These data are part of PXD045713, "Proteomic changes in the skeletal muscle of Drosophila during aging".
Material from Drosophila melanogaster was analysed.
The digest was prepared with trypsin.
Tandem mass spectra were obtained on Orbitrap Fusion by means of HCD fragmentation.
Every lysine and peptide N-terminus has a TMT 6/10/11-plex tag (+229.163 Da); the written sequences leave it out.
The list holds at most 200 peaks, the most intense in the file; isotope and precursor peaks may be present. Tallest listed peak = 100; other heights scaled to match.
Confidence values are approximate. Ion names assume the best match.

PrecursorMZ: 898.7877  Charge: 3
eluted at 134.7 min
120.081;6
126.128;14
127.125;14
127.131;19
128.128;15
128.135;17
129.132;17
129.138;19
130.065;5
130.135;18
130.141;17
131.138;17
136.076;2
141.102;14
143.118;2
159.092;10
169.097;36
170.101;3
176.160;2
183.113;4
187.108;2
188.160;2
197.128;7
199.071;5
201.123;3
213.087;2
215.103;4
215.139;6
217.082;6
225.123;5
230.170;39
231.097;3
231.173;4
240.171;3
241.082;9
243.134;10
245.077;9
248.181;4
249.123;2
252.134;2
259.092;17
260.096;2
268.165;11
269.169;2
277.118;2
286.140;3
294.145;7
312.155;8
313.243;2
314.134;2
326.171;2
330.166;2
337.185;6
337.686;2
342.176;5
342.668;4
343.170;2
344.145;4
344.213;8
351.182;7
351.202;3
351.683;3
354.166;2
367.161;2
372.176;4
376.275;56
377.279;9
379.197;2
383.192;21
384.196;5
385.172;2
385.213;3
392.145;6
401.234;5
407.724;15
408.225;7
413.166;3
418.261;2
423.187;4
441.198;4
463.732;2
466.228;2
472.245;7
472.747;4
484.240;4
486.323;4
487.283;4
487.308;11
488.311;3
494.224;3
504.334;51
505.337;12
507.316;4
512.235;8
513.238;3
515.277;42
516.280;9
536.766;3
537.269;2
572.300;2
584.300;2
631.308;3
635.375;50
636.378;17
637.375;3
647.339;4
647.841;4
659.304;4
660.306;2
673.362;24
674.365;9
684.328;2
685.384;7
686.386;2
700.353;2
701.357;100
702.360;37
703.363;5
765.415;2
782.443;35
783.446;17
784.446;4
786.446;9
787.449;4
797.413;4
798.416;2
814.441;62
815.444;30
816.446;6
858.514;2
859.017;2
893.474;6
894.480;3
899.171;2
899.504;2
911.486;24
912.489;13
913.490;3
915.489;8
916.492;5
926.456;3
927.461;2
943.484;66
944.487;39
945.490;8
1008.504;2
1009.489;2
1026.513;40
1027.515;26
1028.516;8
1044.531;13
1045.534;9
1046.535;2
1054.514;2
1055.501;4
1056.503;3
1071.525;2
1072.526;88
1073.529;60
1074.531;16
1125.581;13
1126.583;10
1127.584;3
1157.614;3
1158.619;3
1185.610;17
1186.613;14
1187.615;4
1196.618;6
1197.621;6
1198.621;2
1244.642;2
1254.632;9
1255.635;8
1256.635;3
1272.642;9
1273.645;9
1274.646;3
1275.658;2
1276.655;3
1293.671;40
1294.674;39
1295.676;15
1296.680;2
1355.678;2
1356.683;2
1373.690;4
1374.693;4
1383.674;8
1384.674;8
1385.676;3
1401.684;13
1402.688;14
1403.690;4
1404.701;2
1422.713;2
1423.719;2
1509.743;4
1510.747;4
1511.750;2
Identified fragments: y1 +K (376.275), y2 +Q (504.334), y3 +M (635.375), y4 +F (782.443), y5 +E (911.486), y6 +D (1026.513), y7 +V (1125.581), y8 +A (1196.618), y9 +P (1293.671), y9^2+ (647.339), y10 +E (1422.713), y11 +S (1509.743), b1 +N (344.213), b2 +G (401.234), b3 +N (515.277), b4 +W (701.357), b5 +L (814.441), b6 +E (943.484), b7 +E (1072.526), b8 +I (1185.610), b9 +S (1272.642), b10 +E (1401.684), y2-H2O (486.323), y2-NH3 (487.308), y4-NH3 (765.415), y5-H2O (893.474), y6-H2O (1008.504), y6-NH3 (1009.489), y9-NH3 (1276.655), b4-NH3 (684.328), b5-NH3 (797.413), b6-NH3 (926.456), b7-H2O (1054.514), b7-NH3 (1055.501), b9-H2O (1254.632), b10-H2O (1383.674), a3 (487.283), a4 (673.362), a5 (786.446), a6 (915.489), a7 (1044.531), a8 (1157.614), a9 (1244.642), a10 (1373.690), internal PA-CO (141.102), internal PA (169.097), internal IS-H2O (183.113), internal VD-CO (187.108), internal SE-H2O (199.071), internal IS (201.123), internal VD (215.103), internal LE-CO (215.139), internal SE (217.082), internal LE-H2O (225.123), internal EE-CO (231.097), internal EE-H2O (241.082), internal LE (243.134), internal DE (245.077), internal EF-CO (249.123), internal EE (259.092), internal PAV (268.165), internal EF (277.118), internal AVD (286.140), internal EIS-H2O (312.155), internal SEP (314.134), internal EIS (330.166), internal VDE (344.145), internal LEE-H2O (354.166), internal LEE (372.176), internal PAVD (383.192), internal SEPA (385.172), internal DEF (392.145), internal PAVDE (512.235), internal PAVDEF (659.304), Imm-F (120.081), Imm-W (159.092), intact tag (230.170), tag reporter (126.128), tag reporter (127.125), tag reporter (127.131), tag reporter (128.128), tag reporter (128.135), tag reporter (129.132), tag reporter (129.138), tag reporter (130.135), tag reporter (130.141), tag reporter (131.138), internal PA isotope (170.101), intact tag isotope (231.173), internal EE isotope (260.096), internal PAV isotope (269.169), y1 isotope (377.279), internal PAVD isotope (384.196), y2-NH3 isotope (488.311), y2 isotope (505.337), internal PAVDE isotope (513.238), b3 isotope (516.280), y3 isotope (636.378), y9^2+ isotope (647.841), internal PAVDEF isotope (660.306), a4 isotope (674.365), b4 isotope (702.360), b4 2nd isotope (703.363), y4 isotope (783.446), y4 2nd isotope (784.446), a5 isotope (787.449), b5-NH3 isotope (798.416), b5 isotope (815.444), b5 2nd isotope (816.446), y5-H2O isotope (894.480), y5 isotope (912.489), y5 2nd isotope (913.490), a6 isotope (916.492), b6-NH3 isotope (927.461), b6 isotope (944.487), b6 2nd isotope (945.490), y6 isotope (1027.515), y6 2nd isotope (1028.516), a7 isotope (1045.534), a7 2nd isotope (1046.535), b7-NH3 isotope (1056.503), b7 isotope (1073.529), b7 2nd isotope (1074.531), y7 isotope (1126.583), y7 2nd isotope (1127.584), a8 isotope (1158.619), b8 isotope (1186.613), b8 2nd isotope (1187.615), y8 isotope (1197.621), y8 2nd isotope (1198.621), b9-H2O isotope (1255.635), b9-H2O 2nd isotope (1256.635), b9 isotope (1273.645), b9 2nd isotope (1274.646), b9 3rd isotope (1275.658), y9 isotope (1294.674), y9 2nd isotope (1295.676), y9 3rd isotope (1296.680), a10 isotope (1374.693), b10-H2O isotope (1384.674), b10-H2O 2nd isotope (1385.676), b10 isotope (1402.688), b10 2nd isotope (1403.690), b10 3rd isotope (1404.701), y10 isotope (1423.719), y11 isotope (1510.747), y11 2nd isotope (1511.750)
Likeliest peptide: NGNWLEEISEPAVDEFMQK
Reliability: confident, 99%
Calculated monoisotopic mass: 2693.3413 Da | Error: +0.0 ppm | Intensity explained: 91% | Cleavages seen: 18 of 18 | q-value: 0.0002 | Order not shown by the fragments: none